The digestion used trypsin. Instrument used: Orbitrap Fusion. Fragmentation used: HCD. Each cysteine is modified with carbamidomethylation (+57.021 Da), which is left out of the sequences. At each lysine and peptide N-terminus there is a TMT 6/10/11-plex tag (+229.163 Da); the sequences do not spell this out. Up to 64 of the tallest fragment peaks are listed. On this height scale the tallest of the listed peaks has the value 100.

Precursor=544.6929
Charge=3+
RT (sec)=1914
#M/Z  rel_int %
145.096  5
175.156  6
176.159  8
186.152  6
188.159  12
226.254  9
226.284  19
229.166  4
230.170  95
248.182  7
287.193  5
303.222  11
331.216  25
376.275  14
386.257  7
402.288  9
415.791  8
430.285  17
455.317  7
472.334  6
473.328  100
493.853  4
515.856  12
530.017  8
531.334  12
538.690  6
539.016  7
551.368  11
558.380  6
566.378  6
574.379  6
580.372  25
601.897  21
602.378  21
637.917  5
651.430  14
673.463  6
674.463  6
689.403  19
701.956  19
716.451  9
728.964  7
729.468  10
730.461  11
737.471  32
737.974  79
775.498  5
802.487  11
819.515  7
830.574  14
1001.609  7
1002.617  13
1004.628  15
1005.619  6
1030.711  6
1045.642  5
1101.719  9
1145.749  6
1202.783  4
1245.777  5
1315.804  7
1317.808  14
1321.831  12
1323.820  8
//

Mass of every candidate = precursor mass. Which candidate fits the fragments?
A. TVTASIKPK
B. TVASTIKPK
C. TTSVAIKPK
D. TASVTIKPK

A, i.e. TVTASIKPK. Number of matched b and y ions: 19 for A, 14 for B, 10 for C and 10 for D.

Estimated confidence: 99%
Assigned peaks: 230.170 is whole tag, 303.222 is a1, 331.216 is b1, 376.275 is y1, 402.288 is a2, 415.791 is y3^2+, 430.285 is b2, 455.317 is y2-H2O, 472.334 is y4^2+, 473.328 is y2, 515.856 is y5^2+, 531.334 is b3, 538.690 is parent-H2O^3+, 539.016 is parent-NH3^3+, 551.368 is y6^2+, 558.380 is int(SIK), 574.379 is a4, 580.372 is b7^2+, 601.897 is y7^2+, 602.378 is b4, 651.430 is y8^2+, 689.403 is b5, 802.487 is b6, 830.574 is y3, 1030.711 is y5, 1101.719 is y6, 1202.783 is y7